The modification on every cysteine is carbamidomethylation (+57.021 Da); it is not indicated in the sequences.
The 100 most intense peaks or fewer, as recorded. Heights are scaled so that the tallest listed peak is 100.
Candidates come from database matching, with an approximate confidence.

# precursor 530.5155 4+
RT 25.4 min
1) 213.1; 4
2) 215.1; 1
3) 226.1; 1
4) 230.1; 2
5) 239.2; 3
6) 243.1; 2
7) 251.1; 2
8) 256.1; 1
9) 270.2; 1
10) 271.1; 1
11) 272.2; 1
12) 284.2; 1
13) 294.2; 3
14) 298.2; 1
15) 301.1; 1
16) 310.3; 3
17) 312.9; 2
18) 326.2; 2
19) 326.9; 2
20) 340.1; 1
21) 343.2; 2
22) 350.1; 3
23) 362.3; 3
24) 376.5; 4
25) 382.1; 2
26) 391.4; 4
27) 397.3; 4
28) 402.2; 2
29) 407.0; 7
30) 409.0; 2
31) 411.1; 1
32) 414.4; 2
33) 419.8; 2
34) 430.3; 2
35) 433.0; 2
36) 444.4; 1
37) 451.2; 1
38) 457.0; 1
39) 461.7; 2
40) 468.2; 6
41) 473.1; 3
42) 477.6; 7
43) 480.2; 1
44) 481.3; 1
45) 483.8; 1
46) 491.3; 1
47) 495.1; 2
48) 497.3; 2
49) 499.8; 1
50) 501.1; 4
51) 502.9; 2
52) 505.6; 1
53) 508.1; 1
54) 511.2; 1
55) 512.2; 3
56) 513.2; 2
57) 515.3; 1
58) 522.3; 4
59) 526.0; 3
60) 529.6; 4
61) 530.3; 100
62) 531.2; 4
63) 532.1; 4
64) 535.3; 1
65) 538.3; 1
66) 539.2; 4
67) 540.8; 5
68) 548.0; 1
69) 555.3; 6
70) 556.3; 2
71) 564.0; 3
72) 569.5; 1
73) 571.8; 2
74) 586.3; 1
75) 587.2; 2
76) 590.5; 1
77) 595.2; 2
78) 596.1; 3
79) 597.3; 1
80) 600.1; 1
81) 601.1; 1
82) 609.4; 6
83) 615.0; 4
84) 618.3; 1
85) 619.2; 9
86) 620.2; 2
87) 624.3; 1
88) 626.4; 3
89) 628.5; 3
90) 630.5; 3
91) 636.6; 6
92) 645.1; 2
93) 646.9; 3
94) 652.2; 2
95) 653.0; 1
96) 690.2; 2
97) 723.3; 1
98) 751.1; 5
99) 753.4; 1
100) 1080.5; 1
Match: VIHTYHIEGAGGGHAPDIM[Oxidation]K (0.99)
Formula: C93H143N27O28S
Calculated monoisotopic mass: 2118.0317 Da
Precursor error: +0.6 ppm
Explained intensity: 17%
Cleavages seen: 15 of 19
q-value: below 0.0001
From protein: Urease subunit alpha (ureC, P77837)
Taxon: Bacillus subtilis
Observed mass: 2118.033 Da
Fragment annotation: 213.1 = b2, 226.1 = b4²⁺, 294.2 = y2, 350.1 = b3, 407.0 = y3, 451.2 = b4, 499.8 = y10²⁺, 501.1 = b15³⁺, 522.3 = y4, 535.3 = y11²⁺, 564.0 = y12²⁺, 618.3 = b12²⁺, 619.2 = y5, 620.2 = y5 M+1, 628.5 = y13²⁺, 636.6 = y18³⁺, 646.9 = b13²⁺, 690.2 = y6, 753.4 = y15²⁺

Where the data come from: The sample originates from Bacillus subtilis subsp. subtilis NCIB 3610 = ATCC 6051 = DSM 10. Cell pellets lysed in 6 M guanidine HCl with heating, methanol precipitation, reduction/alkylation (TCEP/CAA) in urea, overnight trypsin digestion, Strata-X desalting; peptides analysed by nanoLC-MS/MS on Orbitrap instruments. The proteins underwent trypsin digestion. These are HCD spectra. Low-resolution MS/MS; allow 0.5 m/z on fragment masses.